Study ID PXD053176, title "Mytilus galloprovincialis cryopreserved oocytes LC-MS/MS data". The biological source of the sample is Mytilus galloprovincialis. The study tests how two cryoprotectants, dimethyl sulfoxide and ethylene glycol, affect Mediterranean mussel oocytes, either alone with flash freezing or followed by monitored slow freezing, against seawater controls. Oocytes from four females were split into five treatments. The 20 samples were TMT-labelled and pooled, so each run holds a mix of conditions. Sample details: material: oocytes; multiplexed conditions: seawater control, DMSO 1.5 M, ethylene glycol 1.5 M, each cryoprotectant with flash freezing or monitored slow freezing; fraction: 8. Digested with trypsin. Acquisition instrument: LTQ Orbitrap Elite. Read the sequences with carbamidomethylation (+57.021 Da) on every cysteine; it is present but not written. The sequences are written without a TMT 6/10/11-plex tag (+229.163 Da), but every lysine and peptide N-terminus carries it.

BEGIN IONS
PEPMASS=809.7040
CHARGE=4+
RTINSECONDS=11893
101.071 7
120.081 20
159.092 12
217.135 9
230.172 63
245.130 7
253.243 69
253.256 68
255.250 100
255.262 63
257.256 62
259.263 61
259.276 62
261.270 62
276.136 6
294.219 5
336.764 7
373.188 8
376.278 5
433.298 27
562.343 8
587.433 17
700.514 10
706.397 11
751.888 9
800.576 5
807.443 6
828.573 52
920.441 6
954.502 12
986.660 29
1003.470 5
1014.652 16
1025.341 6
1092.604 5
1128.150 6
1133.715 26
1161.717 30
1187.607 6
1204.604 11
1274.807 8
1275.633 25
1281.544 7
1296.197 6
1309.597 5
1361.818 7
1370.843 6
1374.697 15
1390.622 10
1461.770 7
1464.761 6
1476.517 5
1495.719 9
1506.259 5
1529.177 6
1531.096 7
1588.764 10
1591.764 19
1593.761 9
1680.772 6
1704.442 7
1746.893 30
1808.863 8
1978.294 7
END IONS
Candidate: KIQWFLSQPFQVAEVFTGSEGK, carrying a sodium ion in place of a proton (+21.982 Da) at an undetermined site (90%)
Precursor neutral mass: 3234.787 Da
Marked peaks:
101.07 imm Q
120.08 imm F
159.09 imm W
230.17 cleaved tag
294.22 b1²⁺
373.19 int(QPF)
376.28 y1
433.30 y2
562.34 y3
587.43 b1
700.51 b2
706.40 y5
751.89 y12²⁺
800.58 a3
807.44 y6
828.57 b3
954.50 y7
986.66 a4
1014.65 b4
1161.72 b5
1204.60 y9
1274.81 b6
1275.63 y10
1361.82 b7
1374.70 y11
1746.89 y14